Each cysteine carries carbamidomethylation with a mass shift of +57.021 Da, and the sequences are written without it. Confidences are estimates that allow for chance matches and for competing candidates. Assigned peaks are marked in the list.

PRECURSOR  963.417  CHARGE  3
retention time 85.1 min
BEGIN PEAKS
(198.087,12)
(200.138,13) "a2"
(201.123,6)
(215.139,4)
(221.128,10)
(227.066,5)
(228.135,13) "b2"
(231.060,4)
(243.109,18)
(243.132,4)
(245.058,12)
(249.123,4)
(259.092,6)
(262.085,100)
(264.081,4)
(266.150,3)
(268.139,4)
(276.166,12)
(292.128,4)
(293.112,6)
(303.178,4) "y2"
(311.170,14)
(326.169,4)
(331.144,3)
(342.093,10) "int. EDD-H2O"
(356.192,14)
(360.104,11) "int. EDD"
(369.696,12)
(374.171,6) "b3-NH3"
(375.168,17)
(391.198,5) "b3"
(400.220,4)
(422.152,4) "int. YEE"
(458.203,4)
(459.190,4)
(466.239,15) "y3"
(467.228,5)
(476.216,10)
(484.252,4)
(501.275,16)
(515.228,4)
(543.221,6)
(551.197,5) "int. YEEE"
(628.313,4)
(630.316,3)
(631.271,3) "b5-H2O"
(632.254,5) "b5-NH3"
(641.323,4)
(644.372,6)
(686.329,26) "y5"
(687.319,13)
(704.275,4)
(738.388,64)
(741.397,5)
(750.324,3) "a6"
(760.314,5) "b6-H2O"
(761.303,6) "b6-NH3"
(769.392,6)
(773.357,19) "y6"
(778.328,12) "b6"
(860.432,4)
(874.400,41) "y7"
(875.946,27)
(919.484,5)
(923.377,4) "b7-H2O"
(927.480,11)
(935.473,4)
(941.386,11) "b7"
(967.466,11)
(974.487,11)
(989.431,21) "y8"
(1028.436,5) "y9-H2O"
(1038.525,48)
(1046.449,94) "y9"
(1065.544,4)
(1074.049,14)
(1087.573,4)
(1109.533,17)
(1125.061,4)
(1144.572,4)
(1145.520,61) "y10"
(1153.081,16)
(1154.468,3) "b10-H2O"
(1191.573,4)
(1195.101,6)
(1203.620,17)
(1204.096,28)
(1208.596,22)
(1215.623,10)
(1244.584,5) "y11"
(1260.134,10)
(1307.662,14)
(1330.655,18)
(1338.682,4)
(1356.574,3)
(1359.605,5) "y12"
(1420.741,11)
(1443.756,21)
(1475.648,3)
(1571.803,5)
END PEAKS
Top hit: QVYEEEYGSSLEDDVVGDTSGYYQR (high, 99%)
Mods: none | Theoretical neutral mass: 2887.2308 Da | Matched intensity: 34% | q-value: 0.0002 | Protein's organism: Homo sapiens | Observed mass: 2887.229 Da

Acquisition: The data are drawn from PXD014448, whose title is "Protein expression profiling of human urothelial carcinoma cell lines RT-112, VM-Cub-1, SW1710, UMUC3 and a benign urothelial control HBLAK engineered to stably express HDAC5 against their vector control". The origin of the sample is Homo sapiens. Sample conditions: strain: SW1710; material: cultured cells; genotype: HDAC5 overexpression (lentiviral); health: urothelial carcinoma; medium: DMEM GlutaMAX with 10% fetal calf serum. The protein sample was treated with trypsin for digestion. Mass spectrometer: Q Exactive. Fragmentation method: HCD.